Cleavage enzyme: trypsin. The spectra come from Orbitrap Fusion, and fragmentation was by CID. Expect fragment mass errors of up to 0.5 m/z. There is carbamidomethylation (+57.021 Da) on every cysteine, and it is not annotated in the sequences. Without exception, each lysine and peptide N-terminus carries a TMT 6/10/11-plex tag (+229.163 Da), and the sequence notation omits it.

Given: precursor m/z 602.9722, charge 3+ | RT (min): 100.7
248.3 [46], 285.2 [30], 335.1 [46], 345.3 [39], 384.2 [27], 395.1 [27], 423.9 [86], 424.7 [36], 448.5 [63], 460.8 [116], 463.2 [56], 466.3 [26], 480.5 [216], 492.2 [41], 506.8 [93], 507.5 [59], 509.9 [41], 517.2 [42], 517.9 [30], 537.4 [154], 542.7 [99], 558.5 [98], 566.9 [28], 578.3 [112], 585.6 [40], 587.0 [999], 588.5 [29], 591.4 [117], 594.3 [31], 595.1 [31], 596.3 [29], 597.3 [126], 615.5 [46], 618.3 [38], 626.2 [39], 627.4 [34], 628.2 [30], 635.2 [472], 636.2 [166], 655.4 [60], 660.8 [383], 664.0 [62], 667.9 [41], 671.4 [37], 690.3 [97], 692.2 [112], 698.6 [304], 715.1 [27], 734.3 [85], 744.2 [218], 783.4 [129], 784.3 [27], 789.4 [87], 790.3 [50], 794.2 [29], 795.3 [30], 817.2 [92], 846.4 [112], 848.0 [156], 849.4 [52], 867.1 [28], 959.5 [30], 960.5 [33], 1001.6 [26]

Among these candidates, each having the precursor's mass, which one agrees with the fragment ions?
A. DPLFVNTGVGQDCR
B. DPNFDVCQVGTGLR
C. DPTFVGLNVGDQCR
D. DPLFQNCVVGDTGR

C - DPTFVGLNVGDQCR. The counts of b and y ions that match are 5 for A, 2 for B, 13 for C and 2 for D.

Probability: 99%
Assignments: 335.1: y(2), 423.9: b(6)^2, 463.2: y(3), 480.5: b(7)^2, 509.9: y(9)^2, 537.4: b(8)^2, 578.3: y(4), 587.0: b(9)^2, 635.2: y(5), 636.2: y(5) M+1, 690.3: b(4), 734.3: y(6), 789.4: b(5), 790.3: b(5) M+1, 817.2: b(13)^2, 846.4: b(6), 959.5: b(7)